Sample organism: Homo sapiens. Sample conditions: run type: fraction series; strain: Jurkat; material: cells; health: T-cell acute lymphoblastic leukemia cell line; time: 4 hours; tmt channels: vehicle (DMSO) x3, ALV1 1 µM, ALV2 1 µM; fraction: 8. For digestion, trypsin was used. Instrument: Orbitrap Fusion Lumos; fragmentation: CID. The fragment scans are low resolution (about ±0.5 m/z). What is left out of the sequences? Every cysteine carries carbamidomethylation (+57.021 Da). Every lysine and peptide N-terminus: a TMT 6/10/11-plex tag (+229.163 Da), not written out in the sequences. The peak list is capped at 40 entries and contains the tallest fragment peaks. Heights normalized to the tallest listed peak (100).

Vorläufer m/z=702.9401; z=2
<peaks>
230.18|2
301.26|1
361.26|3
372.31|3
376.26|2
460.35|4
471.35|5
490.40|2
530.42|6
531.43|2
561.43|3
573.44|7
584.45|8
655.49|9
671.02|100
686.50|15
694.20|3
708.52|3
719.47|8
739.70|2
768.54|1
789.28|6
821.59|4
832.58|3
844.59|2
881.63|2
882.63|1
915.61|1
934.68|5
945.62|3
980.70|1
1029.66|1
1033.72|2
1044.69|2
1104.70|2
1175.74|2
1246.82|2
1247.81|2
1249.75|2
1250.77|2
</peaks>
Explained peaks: y1 376.26, y4 719.47, y5 832.58, y6 945.62, b1 361.26, b2 460.35, b3 573.44, b4 686.50, b6 882.63, b7 1029.66, prec-H2O++ 694.20
ID: MVLLPVM[+15.9949]K (99%)
Error: +0.5 ppm
Bonds covered: 6 of 7
Species: Homo sapiens
Precursor neutral mass: 1403.866 Da
Residues whose order the peaks leave open: P5-V6